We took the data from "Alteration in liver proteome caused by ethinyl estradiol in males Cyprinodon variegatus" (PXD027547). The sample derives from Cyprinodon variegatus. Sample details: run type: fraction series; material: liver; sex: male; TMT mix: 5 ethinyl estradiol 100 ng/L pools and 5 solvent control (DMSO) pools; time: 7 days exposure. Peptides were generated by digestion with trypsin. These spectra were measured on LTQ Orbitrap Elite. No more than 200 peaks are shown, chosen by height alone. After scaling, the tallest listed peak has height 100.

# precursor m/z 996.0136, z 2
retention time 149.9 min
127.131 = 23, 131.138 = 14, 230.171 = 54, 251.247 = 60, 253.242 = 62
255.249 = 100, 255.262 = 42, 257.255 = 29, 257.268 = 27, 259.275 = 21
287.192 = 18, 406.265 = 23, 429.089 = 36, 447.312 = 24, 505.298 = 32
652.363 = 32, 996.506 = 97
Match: [TMT6plex]-GFAFVEFESADDAK[TMT6plex]
Match probability: 90%
Alternative assignments: none in contention
Modifications: a TMT 6/10/11-plex tag on the N-terminus and a TMT 6/10/11-plex tag on K14
Calculated monoisotopic mass: 1990.0090 Da
Matched intensity: 32%
Bond coverage: 4 of 13
From protein: Nucleolin (A0A3Q2CX89)
Position in protein: 488-501
Organism: Cyprinodon variegatus
Observed mass: 1990.013 Da
Order not shown by the fragments: F2-A3, V5-D12, A13-K14
Peaks accounted for: reporter = 127.13, reporter = 131.14, whole tag = 230.17, b1 = 287.19, a2 = 406.27, y2 = 447.31, b3 = 505.30, b4 = 652.36